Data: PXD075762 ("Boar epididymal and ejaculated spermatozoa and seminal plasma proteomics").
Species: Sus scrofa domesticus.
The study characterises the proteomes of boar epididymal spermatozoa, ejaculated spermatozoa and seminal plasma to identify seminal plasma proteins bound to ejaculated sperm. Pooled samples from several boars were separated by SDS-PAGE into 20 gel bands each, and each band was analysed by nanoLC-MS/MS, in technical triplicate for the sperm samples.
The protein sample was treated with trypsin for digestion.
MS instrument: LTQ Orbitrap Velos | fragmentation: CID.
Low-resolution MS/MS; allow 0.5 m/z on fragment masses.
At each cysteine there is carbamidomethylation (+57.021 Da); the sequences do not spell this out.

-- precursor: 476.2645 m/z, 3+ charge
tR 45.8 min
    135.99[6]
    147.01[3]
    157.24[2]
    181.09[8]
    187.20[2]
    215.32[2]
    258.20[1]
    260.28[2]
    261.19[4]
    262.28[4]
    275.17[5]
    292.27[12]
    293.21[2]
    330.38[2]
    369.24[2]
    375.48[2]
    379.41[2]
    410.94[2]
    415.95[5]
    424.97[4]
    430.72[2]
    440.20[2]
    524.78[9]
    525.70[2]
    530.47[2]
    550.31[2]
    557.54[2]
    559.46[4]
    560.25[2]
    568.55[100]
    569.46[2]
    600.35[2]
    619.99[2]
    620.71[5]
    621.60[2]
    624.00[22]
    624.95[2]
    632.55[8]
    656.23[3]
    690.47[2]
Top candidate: YQSTVISLGFRR
Match confidence: 90%
Elemental formula: C64H103N19O18
Monoisotopic mass: 1425.7728 Da
Share of listed intensity explained: 56%
Backbone bonds with an ion: 4 of 11
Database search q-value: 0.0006
Observed mass: 1425.772 Da
Stretches of unproven order: T4-V5, I6-R12
Assignments:
    135.99[6] "?"
    147.01[3] "?"
    157.24[2] "?"
    181.09[8] "?"
    187.20[2] "?"
    215.32[2] "?"
    258.20[1] "?"
    260.28[2] "?"
    261.19[4] "?"
    262.28[4] "?"
    275.17[5] "b2-NH3"
    292.27[12] "b2"
    293.21[2] "?"
    330.38[2] "?"
    369.24[2] "?"
    375.48[2] "?"
    379.41[2] "?"
    410.94[2] "?"
    415.95[5] "?"
    424.97[4] "y7++"
    430.72[2] "?"
    440.20[2] "?"
    524.78[9] "y9++"
    525.70[2] "?"
    530.47[2] "?"
    550.31[2] "?"
    557.54[2] "?"
    559.46[4] "?"
    560.25[2] "?"
    568.55[100] "y10++"
    569.46[2] "?"
    600.35[2] "?"
    619.99[2] "?"
    620.71[5] "?"
    621.60[2] "?"
    624.00[22] "?"
    624.95[2] "?"
    632.55[8] "y11++"
    656.23[3] "?"
    690.47[2] "?"